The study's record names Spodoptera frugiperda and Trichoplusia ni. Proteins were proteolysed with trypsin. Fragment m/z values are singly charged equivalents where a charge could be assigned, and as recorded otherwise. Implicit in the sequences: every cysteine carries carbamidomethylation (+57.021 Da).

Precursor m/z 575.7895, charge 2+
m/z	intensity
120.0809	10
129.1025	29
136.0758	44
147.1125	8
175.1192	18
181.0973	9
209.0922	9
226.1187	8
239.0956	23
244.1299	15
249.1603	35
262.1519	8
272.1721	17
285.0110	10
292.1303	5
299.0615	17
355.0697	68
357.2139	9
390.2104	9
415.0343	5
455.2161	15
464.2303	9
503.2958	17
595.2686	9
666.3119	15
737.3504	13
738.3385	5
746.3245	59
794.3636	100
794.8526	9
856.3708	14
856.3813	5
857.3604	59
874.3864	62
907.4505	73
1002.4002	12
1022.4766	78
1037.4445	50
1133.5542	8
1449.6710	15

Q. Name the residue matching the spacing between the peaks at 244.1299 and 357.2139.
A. The gap is 113.0840, which matches leucine or isoleucine (L/I), residue mass 113.0841.

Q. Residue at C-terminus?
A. Arginine, symbol R.

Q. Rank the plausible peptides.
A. {"KDIGAAMGTMR": "almost certain"}

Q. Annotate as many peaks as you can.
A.
y1	175.1192
y4	464.2303
y5	595.2686
y6	666.3119
y7	737.3504
y8	794.3636
y9	907.4505
y10	1022.4766
b2	244.1299
b3	357.2139
b2-H2O	226.1187

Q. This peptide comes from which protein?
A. H/ACA ribonucleoprotein complex subunit 2-like protein (LOC118270702, A0A2H1VAY1, Spodoptera frugiperda), residues 115 to 125; it is shared, with other genes numbering 1.

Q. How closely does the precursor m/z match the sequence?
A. Theory gives m/z 575.7890; the error is then +0.9 ppm.